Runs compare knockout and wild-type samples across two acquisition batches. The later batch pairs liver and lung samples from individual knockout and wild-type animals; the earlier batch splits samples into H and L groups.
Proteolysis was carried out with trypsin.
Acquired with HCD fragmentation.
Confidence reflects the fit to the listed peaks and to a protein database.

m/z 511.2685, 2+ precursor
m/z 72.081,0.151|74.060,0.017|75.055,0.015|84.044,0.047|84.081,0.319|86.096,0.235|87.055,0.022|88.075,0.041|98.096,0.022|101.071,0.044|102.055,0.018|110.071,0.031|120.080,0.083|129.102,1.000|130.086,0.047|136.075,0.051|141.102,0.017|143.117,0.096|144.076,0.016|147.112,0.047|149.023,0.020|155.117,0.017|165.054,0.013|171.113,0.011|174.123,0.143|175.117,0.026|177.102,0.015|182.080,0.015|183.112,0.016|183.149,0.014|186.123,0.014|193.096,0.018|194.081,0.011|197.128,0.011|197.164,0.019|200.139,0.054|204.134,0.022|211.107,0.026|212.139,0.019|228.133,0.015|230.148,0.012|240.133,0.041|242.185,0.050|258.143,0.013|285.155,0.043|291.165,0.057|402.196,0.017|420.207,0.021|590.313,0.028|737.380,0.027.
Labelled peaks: 147.11 y1, 204.13 y2, 291.17 y3, 420.21 y4, 590.31 y6, 737.38 y7, 285.16 b2, 130.09 y1-17, 186.12 y2-18, 402.20 y4-18, 258.14 y5-18^2+, 129.10 a1, 143.12 int. GI-28, 171.11 int. GI, 72.08 immonium V, 84.04 immonium E-18, 84.08 immonium K-17, 86.10 immonium L/I, 101.07 immonium Q, 102.06 immonium E, 120.08 immonium F
Assignment: [+57.0215]-VQFGIESGK, likely, 75% / other, long shot, 25%
Measured neutral mass: 1020.522 Da